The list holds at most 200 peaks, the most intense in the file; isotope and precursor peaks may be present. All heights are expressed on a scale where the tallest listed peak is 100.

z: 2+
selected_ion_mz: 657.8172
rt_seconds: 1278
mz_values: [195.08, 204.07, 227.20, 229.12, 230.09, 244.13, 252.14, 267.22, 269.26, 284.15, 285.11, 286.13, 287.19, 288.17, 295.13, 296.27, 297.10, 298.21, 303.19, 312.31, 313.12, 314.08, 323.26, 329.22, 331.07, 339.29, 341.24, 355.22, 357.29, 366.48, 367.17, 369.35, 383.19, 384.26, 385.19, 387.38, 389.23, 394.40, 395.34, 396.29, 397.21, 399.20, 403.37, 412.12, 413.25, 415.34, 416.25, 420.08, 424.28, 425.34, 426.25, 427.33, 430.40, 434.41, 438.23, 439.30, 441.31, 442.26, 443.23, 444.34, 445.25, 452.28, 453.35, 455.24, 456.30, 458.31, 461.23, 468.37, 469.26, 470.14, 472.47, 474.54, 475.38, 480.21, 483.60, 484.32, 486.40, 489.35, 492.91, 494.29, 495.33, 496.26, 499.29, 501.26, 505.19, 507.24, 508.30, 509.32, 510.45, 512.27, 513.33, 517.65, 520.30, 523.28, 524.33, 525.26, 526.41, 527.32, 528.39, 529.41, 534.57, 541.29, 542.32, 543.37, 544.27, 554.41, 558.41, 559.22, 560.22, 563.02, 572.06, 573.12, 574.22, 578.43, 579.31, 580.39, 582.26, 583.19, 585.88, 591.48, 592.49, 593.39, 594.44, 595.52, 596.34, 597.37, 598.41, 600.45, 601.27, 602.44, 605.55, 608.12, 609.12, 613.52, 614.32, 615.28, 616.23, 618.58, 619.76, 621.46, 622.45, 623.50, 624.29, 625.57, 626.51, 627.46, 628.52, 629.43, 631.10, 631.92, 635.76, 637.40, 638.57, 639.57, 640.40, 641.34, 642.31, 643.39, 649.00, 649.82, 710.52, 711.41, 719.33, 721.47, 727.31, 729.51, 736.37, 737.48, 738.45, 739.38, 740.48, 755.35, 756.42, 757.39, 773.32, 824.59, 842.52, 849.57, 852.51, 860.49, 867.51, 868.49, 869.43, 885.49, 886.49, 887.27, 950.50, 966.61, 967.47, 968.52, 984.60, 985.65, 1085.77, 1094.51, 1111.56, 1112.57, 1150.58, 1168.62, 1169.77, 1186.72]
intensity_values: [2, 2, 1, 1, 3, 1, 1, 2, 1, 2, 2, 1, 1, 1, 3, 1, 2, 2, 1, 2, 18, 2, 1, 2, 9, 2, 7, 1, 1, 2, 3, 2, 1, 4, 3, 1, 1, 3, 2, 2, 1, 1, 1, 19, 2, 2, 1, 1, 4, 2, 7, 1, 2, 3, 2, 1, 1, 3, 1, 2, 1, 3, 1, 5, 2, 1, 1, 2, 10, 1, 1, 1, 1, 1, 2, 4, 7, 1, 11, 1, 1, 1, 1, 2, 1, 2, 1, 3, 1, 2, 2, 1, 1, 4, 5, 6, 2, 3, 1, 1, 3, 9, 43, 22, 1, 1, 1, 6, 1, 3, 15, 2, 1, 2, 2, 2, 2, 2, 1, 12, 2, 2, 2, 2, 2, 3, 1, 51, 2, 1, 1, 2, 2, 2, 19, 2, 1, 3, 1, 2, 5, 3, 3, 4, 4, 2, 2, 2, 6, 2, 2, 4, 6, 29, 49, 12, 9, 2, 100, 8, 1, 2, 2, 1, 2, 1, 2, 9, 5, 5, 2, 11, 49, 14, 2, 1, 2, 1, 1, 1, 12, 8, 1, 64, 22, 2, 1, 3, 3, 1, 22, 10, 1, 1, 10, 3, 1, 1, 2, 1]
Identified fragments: y(3) +HGK (341.24) | y(4) +N (455.24) | y(5) +S (542.32) | y(7) +TI (756.42) | y(8) +E (885.49) | y(9) +V (984.60) | y(9) 2+ (492.91) | y(11) 2+ +GT (572.06) | y(12) 2+ +G (600.45) | b(3) +DGG (230.09) | b(4) +T (331.07) | b(6) +VE (559.22) | b(8) +TI (773.32) | b(11) +SNH (1111.56) | y(5)-H2O (524.33) | y(5)-NH3 (525.26) | y(6)-H2O (637.40) | y(7)-NH3 (739.38) | y(8)-H2O (867.51) | y(9)-H2O (966.61) | y(12)-H2O 2+ (591.48) | b(4)-H2O (313.12) | b(5)-H2O (412.12) | b(6)-H2O (541.29) | b(8)-H2O (755.35) | precursor-H2O 2+ (649.00) | y(4) isotope (456.30) | y(5)-NH3 isotope (526.41) | b(6) isotope (560.22) | y(7)-NH3 isotope (740.48) | y(7) isotope (757.39) | y(8) isotope (886.49) | y(9) isotope (985.65) | b(11) isotope (1112.57)
First choice: DGGTVETISNHGK [99%]
Mods: none; Calculated mass: 1313.6212 Da; Precursor error: -1.0 ppm; Share of listed intensity explained: 54%; Bonds covered: 10 of 12; Protein: Putative multiple sugar transport system ATP-binding protein (SAMN02745229_00830, A0A1M5V1Z8); Position in protein: 216-228; Organism: Butyrivibrio fibrisolvens; Measured neutral mass: 1313.620 Da

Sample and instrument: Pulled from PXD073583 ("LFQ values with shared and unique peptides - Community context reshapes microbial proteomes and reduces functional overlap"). Recorded for this sample: medium: YCFA medium. Peptides were produced with trypsin as the protease. Precursor fragmentation: CID. Fragments were measured at unit resolution, so match them within 0.5 m/z.